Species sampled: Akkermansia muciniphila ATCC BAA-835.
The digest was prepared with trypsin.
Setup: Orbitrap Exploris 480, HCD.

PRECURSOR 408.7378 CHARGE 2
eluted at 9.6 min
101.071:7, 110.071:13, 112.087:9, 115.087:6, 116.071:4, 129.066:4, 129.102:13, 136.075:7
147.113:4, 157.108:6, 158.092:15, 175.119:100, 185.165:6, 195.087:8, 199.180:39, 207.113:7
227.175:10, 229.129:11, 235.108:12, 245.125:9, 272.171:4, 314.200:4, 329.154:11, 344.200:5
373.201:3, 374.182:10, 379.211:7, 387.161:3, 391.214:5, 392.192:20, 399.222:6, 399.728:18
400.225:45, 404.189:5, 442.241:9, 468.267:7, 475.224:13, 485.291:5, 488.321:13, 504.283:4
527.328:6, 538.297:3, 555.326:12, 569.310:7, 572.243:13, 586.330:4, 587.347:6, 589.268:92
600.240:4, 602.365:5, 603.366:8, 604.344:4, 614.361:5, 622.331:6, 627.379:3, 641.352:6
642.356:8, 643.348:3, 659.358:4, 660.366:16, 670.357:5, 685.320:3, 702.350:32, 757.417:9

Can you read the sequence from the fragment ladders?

Converting the precursor at m/z 408.7378 (2+) to neutral mass gives 815.461 Da.

y ladder from the C-terminus, baseline water + proton = 19.018:
y1 175.119: +156.101 = R
y? 488.321: +313.202 = a gap that this step does not resolve
y? 660.366: +172.045 = a gap that fits D + G (order open)
Delta (MH+ - last y): 156.10 = R

From the N-terminus, the b series, with one proton (1.007) as its origin:
b? 329.154: +328.147 = a gap that this step does not resolve
b? 442.241: +113.087 = L/I
b? 555.326: +113.085 = L/I
b? 642.356: +87.030 = S
Mass difference, last b ion to MH+ minus H2O: 156.10 = R

These singly charged ions give only part of the sequence: R<gap 172.045>LLSR. Leu and Ile weigh the same, so both are written L.

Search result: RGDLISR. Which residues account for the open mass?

- GD: calculated 172.048, observed 172.045
The whole peptide comes to 815.461 Da, against 815.461 measured.

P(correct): 99%
What each peak is: 175.119 [y(1)], 488.321 [y(4)], 660.366 [y(6)], 329.154 [b(3)], 442.241 [b(4)], 555.326 [b(5)], 642.356 [b(6)], 157.108 [y(1)-18], 158.092 [y(1)-17], 245.125 [y(2)-17], 538.297 [b(5)-17], 527.328 [a(5)], 614.361 [a(6)], 399.728 [prec-18^2+], 400.225 [prec-17^2+], 399.222 [GDLI internal], 112.087 [imm(R-17)]
Another precursor seems to contribute: ILNANDR (2+), giving 227.175 [b(2)], 404.189 [y(3)], 475.224 [y(4)], 589.268 [y(5)], 702.350 [y(6)]